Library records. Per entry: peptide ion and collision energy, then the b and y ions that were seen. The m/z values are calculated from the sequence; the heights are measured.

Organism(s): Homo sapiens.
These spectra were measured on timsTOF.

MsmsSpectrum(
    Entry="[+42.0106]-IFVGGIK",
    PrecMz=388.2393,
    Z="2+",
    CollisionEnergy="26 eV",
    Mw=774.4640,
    mz=[303.170, 317.218, 374.240, 459.260, 473.308, 620.377],
    height=[63, 90, 100, 66, 76, 94],
    assignment=["b2", "y3", "y4", "b4", "y5", "y6"]
)

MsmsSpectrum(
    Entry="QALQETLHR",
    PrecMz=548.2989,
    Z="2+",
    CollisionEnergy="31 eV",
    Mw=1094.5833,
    mz=[312.178, 313.187, 425.262, 526.310, 655.352, 783.411, 784.420, 896.495, 967.532],
    height=[37, 30, 41, 71, 46, 100, 58, 29, 33],
    assignment=["y2", "b3", "y3", "y4", "y5", "y6", "b7", "y7", "y8"]
)

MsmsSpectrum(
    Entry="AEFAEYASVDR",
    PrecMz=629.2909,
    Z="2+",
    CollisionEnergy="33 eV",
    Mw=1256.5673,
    mz=[201.087, 290.146, 348.155, 389.214, 419.193, 476.246, 547.283, 548.235, 710.347, 711.298, 782.336, 839.389, 910.427, 1057.495],
    height=[18, 12, 36, 52, 11, 21, 22, 21, 100, 9, 14, 70, 40, 39],
    assignment=["b2", "y2", "b3", "y3", "b4", "y4", "y5", "b5", "y6", "b6", "b7", "y7", "y8", "y9"]
)

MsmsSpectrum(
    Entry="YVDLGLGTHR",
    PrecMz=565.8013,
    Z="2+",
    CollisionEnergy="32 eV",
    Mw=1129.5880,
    mz=[263.139, 312.178, 378.166, 413.226, 470.247, 491.250, 548.271, 583.331, 640.353, 661.356, 753.437, 868.464, 967.532],
    height=[10, 18, 28, 20, 24, 10, 20, 12, 100, 14, 40, 46, 13],
    assignment=["b2", "y2", "b3", "y3", "y4", "b4", "b5", "y5", "y6", "b6", "y7", "y8", "y9"]
)